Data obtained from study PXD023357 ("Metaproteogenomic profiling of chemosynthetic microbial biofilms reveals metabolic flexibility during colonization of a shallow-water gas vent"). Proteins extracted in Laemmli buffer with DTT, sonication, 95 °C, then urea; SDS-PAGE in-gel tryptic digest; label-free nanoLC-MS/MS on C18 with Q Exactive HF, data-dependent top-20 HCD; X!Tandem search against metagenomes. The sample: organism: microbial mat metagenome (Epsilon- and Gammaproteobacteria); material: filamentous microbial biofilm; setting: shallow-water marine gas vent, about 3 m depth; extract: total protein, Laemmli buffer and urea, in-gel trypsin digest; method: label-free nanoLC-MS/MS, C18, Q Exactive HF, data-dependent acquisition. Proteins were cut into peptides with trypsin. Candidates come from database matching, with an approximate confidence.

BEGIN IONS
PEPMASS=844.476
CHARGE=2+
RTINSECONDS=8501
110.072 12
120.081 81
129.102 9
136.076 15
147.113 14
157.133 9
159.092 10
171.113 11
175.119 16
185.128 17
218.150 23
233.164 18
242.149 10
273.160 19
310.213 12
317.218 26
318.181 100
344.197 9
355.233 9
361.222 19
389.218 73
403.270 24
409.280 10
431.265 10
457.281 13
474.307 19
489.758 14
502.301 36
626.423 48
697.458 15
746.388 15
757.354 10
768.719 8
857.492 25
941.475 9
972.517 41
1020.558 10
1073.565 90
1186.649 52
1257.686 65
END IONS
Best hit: IGFIALTDC(cam)APIVVAK - high, 99%
Modified residues: carbamidomethylation on C9 | Precursor neutral mass: 1686.937 Da | Residues whose order the peaks leave open: I1-G2, P11-V13
Identified fragments: immonium F = 120.08 | y1-H2O = 129.10 | y1 = 147.11 | int. IA-CO = 157.13 | b2 = 171.11 | int. IA = 185.13 | y2 = 218.15 | int. PIV = 310.21 | y3 = 317.22 | b3 = 318.18 | int. GFIA = 389.22 | a4 = 403.27 | int. PIVV = 409.28 | b4 = 431.27 | a5 = 474.31 | b5 = 502.30 | y6 = 626.42 | y7 = 697.46 | y8 = 857.49 | y9 = 972.52 | y10 = 1073.57 | y11 = 1186.65 | y12 = 1257.69